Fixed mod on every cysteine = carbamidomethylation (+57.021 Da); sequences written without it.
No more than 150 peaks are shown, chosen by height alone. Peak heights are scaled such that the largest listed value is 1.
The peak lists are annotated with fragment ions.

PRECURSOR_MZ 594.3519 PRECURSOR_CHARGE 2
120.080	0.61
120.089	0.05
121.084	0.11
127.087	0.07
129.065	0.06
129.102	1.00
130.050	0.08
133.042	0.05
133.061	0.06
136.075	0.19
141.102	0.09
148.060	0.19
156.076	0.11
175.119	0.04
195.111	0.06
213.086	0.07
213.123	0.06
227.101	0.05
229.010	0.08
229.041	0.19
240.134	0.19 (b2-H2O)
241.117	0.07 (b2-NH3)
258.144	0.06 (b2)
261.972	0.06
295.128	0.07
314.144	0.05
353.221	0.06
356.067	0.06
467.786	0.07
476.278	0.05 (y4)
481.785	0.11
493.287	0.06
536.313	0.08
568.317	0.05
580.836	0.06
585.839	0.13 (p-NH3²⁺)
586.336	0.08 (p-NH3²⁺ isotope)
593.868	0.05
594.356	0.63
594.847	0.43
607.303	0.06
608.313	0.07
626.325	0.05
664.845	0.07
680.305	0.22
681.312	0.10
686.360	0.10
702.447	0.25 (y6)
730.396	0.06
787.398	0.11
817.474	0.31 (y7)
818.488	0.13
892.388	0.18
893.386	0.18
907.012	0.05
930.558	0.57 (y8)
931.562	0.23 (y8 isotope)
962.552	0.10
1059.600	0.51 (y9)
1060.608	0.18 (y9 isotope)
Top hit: KEIDLLRTTV 99%
Modifications: none | Formula: C52H94N14O17 | Mass error: -2.4 ppm | Matched intensity: 29% | Bonds covered: 5 of 9 | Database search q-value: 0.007

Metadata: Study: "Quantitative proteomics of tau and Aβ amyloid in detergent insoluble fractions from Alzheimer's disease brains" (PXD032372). organism=Homo sapiens. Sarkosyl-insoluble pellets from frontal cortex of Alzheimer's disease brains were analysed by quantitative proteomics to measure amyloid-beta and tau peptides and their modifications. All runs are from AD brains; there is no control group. The sample: material: frontal cortex; clinical group: Alzheimer's disease. For digestion, Lys-N was used. Fragmentation by HCD; spectra measured on Orbitrap Eclipse.